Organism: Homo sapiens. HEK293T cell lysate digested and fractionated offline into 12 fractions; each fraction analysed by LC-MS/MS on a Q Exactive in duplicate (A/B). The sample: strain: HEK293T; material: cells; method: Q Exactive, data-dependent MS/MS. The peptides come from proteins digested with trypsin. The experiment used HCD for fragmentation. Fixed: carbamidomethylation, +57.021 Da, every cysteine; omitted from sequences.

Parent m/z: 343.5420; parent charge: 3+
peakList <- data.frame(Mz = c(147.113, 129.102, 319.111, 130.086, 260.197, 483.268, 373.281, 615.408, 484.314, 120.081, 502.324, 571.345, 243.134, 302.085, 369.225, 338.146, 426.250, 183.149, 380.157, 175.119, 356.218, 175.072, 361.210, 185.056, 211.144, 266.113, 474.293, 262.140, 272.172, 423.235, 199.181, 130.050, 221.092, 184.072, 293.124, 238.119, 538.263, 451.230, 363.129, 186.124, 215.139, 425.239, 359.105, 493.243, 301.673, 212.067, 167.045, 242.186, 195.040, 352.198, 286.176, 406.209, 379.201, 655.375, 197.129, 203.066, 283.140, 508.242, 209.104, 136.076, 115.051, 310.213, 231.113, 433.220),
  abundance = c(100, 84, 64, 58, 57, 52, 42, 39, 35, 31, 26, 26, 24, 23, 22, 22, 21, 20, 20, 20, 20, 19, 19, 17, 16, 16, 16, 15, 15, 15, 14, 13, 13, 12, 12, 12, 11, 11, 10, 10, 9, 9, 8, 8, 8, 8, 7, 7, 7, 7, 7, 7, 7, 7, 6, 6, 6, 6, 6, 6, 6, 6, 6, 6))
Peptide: NNGKIELIK (0.99)
Modifications: none | Elemental formula: C45H81N13O14 | Bond coverage: 5 of 8 | Organism: Homo sapiens | Order not fixed by the main ion series: N1-K4
Matched peaks: 129.102 is y1-H2O, 130.086 is y1-NH3, 147.113 is y1, 212.067 is b2-NH3, 242.186 is y2-H2O, 260.197 is y2, 356.218 is internal IEL, 373.281 is y3, 484.314 is y4-H2O, 502.324 is y4, 615.408 is y5